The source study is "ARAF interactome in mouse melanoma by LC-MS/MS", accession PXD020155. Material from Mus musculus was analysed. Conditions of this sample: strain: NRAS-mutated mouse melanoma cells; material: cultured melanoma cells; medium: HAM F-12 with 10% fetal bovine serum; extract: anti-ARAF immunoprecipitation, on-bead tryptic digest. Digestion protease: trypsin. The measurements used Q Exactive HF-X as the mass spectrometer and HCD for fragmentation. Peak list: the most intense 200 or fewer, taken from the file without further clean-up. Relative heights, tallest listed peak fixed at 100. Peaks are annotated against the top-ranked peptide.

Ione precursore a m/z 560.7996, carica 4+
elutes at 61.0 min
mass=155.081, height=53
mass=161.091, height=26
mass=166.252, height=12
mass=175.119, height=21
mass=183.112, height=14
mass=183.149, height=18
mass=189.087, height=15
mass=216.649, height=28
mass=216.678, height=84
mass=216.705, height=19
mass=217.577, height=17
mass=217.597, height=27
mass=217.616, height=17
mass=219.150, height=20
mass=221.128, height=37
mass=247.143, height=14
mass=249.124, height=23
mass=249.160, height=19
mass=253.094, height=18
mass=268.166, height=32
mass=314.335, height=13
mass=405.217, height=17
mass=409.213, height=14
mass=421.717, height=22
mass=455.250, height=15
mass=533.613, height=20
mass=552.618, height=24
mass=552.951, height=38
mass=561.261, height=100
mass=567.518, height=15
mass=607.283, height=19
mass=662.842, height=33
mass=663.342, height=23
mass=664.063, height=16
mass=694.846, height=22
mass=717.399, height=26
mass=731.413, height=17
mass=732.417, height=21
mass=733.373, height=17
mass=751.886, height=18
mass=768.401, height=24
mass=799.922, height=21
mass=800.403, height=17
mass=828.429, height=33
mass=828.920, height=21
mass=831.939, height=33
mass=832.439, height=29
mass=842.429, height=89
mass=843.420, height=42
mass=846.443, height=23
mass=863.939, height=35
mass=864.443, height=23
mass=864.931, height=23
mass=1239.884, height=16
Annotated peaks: 155.081 b2, 552.951 y14(3+)+i, 863.939 y15(2+), 662.842 y11-CH4SO(2+), 831.939 y15-CH4SO(2+), 828.429 y14(2+), 268.166 b3, 832.439 y15-CH4SO(2+)+i, 552.618 y14(3+), 768.401 b14-H2O(2+), 864.443 y15(2+)+i, 663.342 y11-CH4SO(2+)+i, 694.846 y11(2+), 175.119 y1, 799.922 y13(2+), 533.613 y13(3+)
Putative peptide: GPLVFAGPIFM(ox)NHREQALAR
Confidence in the match: good
Modified residues: oxidation on M11
Elemental formula: C101H158N30O26S
Monoisotopic mass: 2239.1684 Da
Mass error: +0.4 ppm
Matched intensity: 32%
Cleavages seen: 7 of 19
Source protein: E3 ubiquitin-protein ligase MYCBP2 (Mycbp2, Q7TPH6)
Stretches of unproven order: G1-P2, V4-F5, P8-I9, F10-A19